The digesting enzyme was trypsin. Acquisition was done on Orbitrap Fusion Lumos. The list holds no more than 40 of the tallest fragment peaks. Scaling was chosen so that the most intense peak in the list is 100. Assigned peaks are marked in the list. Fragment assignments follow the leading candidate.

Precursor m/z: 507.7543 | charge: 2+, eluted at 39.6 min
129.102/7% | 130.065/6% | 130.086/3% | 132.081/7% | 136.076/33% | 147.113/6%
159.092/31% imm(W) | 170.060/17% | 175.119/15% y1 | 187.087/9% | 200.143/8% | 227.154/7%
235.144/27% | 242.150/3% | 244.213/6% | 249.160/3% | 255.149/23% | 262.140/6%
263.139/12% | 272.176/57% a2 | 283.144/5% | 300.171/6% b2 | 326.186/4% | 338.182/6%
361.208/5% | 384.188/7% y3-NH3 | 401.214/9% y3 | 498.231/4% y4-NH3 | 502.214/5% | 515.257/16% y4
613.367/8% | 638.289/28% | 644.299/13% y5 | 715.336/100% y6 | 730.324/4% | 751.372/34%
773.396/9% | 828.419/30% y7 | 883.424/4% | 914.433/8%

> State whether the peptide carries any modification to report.
Negative.

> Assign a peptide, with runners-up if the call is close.
  WIAENPER (confidence 99%)

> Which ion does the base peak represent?
m/z 715.336 is identified as y6, representing the last 6 residues (AENPER), charge 1+.